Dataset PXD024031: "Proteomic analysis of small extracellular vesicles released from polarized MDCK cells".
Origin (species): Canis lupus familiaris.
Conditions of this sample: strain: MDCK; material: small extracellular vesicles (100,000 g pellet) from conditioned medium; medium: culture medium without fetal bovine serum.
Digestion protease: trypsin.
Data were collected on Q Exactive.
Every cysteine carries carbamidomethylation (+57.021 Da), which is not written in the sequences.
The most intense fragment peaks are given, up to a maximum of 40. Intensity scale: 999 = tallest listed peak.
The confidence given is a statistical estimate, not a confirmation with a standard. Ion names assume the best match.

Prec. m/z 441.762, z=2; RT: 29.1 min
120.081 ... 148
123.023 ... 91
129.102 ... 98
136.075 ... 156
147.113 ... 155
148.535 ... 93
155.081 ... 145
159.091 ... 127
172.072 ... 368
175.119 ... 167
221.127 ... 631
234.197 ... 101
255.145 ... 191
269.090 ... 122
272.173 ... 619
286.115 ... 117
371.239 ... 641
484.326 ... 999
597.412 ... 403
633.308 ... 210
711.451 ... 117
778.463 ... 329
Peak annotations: 175.119: y(1) +R | 272.173: y(2) +P | 371.239: y(3) +V | 484.326: y(4) +L | 597.412: y(5) +L | 711.451: y(6) +N | 172.072: b(2) +NG | 286.115: b(3) +N | 255.145: y(2)-NH3 | 269.090: b(3)-NH3
Suggested sequence: NGNLLVPR 0.99
Modifications: none
Elemental formula: C38H67N13O11
Calculated monoisotopic mass: 881.5083 Da
Intensity explained: 62%
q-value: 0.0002
Source protein: ATPase H+ transporting accessory protein 1 (ATP6AP1, A0A8I3QRA4)
Location: 376-383
Taxon: Canis lupus
Neutral mass: 881.509 Da
Stretches of unproven order: N1-G2